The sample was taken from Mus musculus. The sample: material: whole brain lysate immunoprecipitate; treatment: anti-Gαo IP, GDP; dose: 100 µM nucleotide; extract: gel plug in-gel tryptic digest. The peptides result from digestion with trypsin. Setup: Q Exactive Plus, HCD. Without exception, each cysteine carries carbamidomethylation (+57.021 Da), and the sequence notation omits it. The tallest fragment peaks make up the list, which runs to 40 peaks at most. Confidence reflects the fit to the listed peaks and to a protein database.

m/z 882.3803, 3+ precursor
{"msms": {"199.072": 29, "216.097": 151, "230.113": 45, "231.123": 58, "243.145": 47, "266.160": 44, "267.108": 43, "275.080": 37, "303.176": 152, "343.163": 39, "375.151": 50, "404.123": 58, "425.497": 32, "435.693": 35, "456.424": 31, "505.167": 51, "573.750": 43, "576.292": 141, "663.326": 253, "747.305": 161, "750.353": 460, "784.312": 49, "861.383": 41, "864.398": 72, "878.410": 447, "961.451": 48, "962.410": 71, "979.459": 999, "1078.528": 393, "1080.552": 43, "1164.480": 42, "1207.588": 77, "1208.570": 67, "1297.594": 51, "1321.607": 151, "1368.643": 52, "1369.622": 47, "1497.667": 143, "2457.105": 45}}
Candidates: {"SQNKCESQTTCNEVTQSSCIQR": "99%"}
Theoretical neutral mass: 2644.1276 Da | Matched intensity: 83% | Bond coverage: 13 of 21 | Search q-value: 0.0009 | Source protein: Isoform 6 of Ankyrin-2 (Ank2, Q8C8R3-6) | Position in protein: 8-29 | Protein's organism: Mus musculus | Residues the ladder does not order: S1-Q2, N3-E6, S7-Q8, C19-I20, Q21-R22
Fragment matches:
- y8, 979.459
- y6, 750.353
- y7, 878.410
- y9, 1078.528
- y5, 663.326
- b6, 747.305
- y2, 303.176
- y11, 1321.607
- b2, 216.097
- y4, 576.292
- y10, 1207.588
- b8, 962.410
- internal-CNE, 404.123
- internal-CESQ, 505.167
- b13++, 784.312
- y8-H2O, 961.451
- internal-NK, 243.145
- internal-QT, 230.113
- b10-H2O++, 573.750
- b10, 1164.480
- y7-NH3, 861.383
- internal-NEV, 343.163
- internal-CN, 275.080
- b2-NH3, 199.072